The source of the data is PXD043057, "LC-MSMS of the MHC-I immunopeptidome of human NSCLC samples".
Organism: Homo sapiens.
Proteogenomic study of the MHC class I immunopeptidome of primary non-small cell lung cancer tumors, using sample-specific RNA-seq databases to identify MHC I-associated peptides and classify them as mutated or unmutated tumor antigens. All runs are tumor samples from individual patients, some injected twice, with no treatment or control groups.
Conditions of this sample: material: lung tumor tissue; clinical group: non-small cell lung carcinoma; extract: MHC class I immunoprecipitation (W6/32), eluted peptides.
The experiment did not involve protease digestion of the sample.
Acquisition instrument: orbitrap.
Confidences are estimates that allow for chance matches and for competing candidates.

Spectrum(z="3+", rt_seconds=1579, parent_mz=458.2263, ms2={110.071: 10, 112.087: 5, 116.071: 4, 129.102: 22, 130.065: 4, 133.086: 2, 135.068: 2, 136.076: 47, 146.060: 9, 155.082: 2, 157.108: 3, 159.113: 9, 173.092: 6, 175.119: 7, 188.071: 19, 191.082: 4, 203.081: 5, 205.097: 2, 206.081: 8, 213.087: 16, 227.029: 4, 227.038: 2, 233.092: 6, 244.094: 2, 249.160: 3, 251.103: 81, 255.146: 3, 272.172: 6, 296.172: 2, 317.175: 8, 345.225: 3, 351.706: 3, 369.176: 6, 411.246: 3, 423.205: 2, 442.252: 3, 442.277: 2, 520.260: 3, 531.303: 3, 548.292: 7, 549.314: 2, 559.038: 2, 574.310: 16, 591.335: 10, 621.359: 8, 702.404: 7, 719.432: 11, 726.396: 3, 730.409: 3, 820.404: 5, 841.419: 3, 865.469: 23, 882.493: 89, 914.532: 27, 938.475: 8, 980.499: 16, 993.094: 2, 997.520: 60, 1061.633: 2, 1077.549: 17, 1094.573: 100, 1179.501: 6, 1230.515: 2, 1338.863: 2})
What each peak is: y1 +R = 175.119 | y2 +P = 272.172 | y4 +YR = 591.335 | y4^2 = 296.172 | y5 +K = 719.432 | y6 +Y = 882.493 | y7 +D = 997.520 | y8 +P = 1094.573 | y1-H2O = 157.108 | y2-NH3 = 255.146 | y3-NH3 = 411.246 | y4-NH3 = 574.310 | y5-NH3 = 702.404 | y5-NH3^2 = 351.706 | y6-NH3 = 865.469 | y7-NH3 = 980.499 | y8-NH3 = 1077.549 | a2 = 251.103 | internal PD = 213.087 | imm R-NH3 = 112.087 | imm Y = 136.076
Proposed peptides: {"DYPDYKYRPR": "99%"}
Mods: none
Chemical formula: C63H89N17O18
Calculated mass: 1371.6571 Da
Order not fixed by the main ion series: D1-Y2, Y7-R8